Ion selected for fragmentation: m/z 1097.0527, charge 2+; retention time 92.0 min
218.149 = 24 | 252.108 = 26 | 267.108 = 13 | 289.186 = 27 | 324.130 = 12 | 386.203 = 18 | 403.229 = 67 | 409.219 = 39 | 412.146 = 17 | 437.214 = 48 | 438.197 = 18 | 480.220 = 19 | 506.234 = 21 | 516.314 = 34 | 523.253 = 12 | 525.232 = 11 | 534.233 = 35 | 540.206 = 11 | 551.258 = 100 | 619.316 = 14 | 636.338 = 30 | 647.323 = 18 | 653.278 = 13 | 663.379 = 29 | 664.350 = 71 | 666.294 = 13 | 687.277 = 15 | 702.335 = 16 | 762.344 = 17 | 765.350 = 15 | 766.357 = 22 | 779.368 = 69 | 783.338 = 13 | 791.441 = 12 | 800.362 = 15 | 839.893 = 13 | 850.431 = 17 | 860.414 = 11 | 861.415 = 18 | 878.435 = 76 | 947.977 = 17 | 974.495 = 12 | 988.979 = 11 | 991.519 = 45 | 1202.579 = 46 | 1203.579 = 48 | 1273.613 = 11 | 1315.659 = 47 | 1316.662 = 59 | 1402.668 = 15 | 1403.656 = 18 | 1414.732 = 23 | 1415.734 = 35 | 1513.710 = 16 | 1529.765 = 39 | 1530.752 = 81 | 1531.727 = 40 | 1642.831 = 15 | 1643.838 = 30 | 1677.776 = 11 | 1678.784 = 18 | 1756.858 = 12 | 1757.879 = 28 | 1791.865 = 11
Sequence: LGEHNIDVLE[Dehydrated]GNEQFINAAK
Assignment confidence: moderate
Close rivals: LGEHNIDVLEGNE[Dehydrated]QFINAAK - very low
The site of the modification is ambiguous.
Protein match: Trypsin (P00761)
What each peak is, taking the likeliest candidate:
b5 551.258
b8 878.435
b6 664.350
b7 779.368
y4 403.229
y12 isotope 1316.662
y11 isotope 1203.579
b4 437.214
y12 1315.659
y11 1202.579
b9 991.519
y14 1529.765
a4 409.219
b5-NH3 534.233
y13 isotope 1415.734
y5 516.314
y6 663.379
y3 289.186
int HN 252.108
y2 218.149
y13 1414.732
int HNID 480.220
b15 isotope 1678.784
y4-NH3 386.203
b6-NH3 647.323
b8-NH3 861.415
int E[Dehydrated]GNE 412.146
b7-NH3 762.344
b14-NH3 1513.710
b13 1402.668
y15 1642.831
int EH 267.108
y16 1756.858
int GEH 324.130
b9-NH3 974.495
y7 791.441
b12 1273.613
b8-H2O 860.414
b15 1677.776

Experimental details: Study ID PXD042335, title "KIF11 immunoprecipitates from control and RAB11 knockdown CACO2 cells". The origin of the sample is Homo sapiens. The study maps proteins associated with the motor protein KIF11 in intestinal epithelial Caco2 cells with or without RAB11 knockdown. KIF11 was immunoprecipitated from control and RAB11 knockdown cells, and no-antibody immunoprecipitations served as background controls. Conditions of this sample: strain: Caco2; material: cell lysate immunoprecipitate. Digestion enzyme: trypsin. Instrument: Q Exactive HF, HCD.